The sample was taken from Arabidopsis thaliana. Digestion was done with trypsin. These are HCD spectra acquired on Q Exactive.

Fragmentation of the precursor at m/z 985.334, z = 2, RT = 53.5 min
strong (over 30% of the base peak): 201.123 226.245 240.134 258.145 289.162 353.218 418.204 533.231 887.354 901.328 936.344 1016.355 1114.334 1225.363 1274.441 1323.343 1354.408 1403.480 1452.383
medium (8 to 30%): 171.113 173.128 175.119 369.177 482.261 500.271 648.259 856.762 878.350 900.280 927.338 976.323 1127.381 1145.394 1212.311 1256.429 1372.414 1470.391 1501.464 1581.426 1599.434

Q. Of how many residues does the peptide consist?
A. The peptide has 16 residues.

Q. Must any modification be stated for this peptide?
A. Yes. On the peptide: phosphorylation on S9 and phosphorylation on S10.

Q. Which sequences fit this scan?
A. GLSLEEEDS[Phospho]S[Phospho]DDDENR (very high, 99%)

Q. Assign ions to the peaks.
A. 171.113 [b(2)], 173.128 [internal LS-CO], 175.119 [y(1)], 201.123 [internal LS], 240.134 [b(3)-H2O], 258.145 [b(3)], 289.162 [y(2)], 353.218 [b(4)-H2O], 418.204 [y(3)], 482.261 [b(5)-H2O], 500.271 [b(5)], 533.231 [y(4)], 648.259 [y(5)], 856.762 [y(13)++], 900.280 [y(14)++], 936.344 [precursor-H3PO4++], 976.323 [precursor-H2O++], 1114.334 [y(9)-H3PO4], 1212.311 [y(9)], 1323.343 [y(10)-H2O], 1372.414 [y(11)-H3PO4], 1452.383 [y(11)-H2O], 1470.391 [y(11)], 1501.464 [y(12)-H3PO4], 1581.426 [y(12)-H2O], 1599.434 [y(12)]

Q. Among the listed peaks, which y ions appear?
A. y1, y2, y3, y4, y5, y9, y11, y12, y13 and y14.